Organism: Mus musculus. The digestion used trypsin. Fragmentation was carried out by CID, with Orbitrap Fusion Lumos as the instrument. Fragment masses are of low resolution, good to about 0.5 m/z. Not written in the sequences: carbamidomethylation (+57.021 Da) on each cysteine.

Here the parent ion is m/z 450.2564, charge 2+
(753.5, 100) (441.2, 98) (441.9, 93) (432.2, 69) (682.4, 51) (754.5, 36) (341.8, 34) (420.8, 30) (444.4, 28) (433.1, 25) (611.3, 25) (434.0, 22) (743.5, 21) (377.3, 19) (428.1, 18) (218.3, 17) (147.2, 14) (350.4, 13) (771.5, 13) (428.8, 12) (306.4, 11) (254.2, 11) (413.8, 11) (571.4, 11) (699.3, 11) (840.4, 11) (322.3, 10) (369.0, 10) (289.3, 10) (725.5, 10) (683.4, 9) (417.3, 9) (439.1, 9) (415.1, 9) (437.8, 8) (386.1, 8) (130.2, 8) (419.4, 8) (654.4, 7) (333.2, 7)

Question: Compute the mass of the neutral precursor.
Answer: Taking the proton mass 1.00728 off the m/z and then multiplying by 2 gives 898.498 Da.

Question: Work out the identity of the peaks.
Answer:
  147.2 y1 +K
  218.3 y2 +A
  289.3 y3 +A
  417.3 y4 +Q
  743.5 y7 +PTQ
  254.2 b2 +RP
  611.3 b5 +TQQ
  306.4 b5²⁺
  682.4 b6 +A
  341.8 b6²⁺
  753.5 b7 +A
  377.3 b7²⁺
  130.2 y1-NH3
  654.4 a6
  725.5 y7-H2O or a7
  441.2 precursor-H2O²⁺
  683.4 b6 M+1
  754.5 b7 M+1

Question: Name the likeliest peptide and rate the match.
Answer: RPTQQAAK
Probability correct: 0.99
Other possibilities: n/a

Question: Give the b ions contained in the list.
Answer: b2, b5, b6 and b7.